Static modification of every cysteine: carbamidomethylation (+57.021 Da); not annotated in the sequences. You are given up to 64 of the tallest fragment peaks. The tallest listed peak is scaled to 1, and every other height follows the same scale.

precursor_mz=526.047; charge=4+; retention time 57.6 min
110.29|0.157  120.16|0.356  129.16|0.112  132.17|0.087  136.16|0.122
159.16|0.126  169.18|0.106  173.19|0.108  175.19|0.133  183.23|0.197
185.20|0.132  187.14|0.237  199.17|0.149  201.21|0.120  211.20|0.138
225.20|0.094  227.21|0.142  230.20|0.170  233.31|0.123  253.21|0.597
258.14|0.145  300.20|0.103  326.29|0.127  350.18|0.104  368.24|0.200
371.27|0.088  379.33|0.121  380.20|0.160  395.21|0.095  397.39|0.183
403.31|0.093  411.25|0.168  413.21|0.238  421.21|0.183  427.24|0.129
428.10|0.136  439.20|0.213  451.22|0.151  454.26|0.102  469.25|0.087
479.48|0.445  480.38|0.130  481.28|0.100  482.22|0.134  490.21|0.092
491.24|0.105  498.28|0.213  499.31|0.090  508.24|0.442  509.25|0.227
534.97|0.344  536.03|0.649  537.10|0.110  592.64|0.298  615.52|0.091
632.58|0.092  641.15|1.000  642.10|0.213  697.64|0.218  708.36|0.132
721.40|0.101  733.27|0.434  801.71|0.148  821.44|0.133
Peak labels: 175.19 y1 +R, 479.48 y8++, 536.03 y9++ +I, 592.64 y10++ +L, 641.15 y11++ +P, 697.64 y12++ +L, 733.27 y13++ +A, 801.71 y14++ +H, 534.97 y14+++, 258.14 b2 +AW, 371.27 b3 +L, 708.36 b6 +EHA, 821.44 b7 +L, 411.25 b7++, 498.28 y4-H2O, 482.22 b4-H2O, 230.20 a2, 159.16 immonium W, 499.31 y4-H2O isotope
Putative IDs:
#1 AWLEHALPLIAEQLQGRR	99%
Modified residues: none
Formula: C95H153N29O25
Calculated mass: 2100.1592 Da
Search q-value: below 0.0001
Protein: Peptidase E (pepE, P0A7C7)
Taxon: Escherichia coli
Order not fixed by the main ion series: A1-W2, A11-R17

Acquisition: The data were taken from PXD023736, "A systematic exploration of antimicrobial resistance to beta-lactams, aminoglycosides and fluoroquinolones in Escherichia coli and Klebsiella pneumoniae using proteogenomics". The sample comes from Escherichia coli. The sample: material: cell pellet; medium: Mueller-Hinton II broth; time: overnight culture. The digest was prepared with trypsin. Mass spectrometer Orbitrap Fusion Lumos, fragmentation HCD. Fragments were measured at unit resolution, so match them within 0.5 m/z.